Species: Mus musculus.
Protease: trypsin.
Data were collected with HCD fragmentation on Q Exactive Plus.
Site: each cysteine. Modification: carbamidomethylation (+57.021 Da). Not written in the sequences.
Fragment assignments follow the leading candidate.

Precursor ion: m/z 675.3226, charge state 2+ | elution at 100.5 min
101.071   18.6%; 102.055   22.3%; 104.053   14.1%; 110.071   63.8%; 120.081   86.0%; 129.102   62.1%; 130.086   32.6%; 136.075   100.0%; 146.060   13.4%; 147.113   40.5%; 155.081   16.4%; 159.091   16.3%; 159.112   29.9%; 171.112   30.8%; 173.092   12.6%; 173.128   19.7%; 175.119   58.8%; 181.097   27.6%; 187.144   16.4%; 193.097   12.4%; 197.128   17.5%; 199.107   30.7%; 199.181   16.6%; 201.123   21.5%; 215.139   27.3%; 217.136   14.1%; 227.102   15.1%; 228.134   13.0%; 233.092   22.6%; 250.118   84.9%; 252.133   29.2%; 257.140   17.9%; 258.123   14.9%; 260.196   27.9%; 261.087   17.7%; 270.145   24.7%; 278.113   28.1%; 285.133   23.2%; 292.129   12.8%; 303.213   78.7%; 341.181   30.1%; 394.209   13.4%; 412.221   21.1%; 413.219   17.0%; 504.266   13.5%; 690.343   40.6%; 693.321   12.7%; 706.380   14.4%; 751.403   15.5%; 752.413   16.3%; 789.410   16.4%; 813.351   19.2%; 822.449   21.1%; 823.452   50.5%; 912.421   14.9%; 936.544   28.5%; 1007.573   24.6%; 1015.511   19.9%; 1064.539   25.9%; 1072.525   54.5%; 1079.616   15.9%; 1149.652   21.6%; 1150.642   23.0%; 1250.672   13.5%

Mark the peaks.
| m/z | ion |
|---|---|
| 102.055 | imm E |
| 129.102 | y(1)-H2O |
| 130.086 | y(1)-NH3 |
| 136.075 | imm Y |
| 147.113 | y(1) |
| 159.091 | imm W |
| 250.118 | a(2) |
| 260.196 | y(2) |
| 261.087 | b(2)-NH3 |
| 278.113 | b(2) |
| 504.266 | y(4) |
| 690.343 | y(5) |
| 789.410 | y(6) |
| 1015.511 | y(8) |
| 1072.525 | y(9) |

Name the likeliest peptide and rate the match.
NYGPEVWEDIK (99%)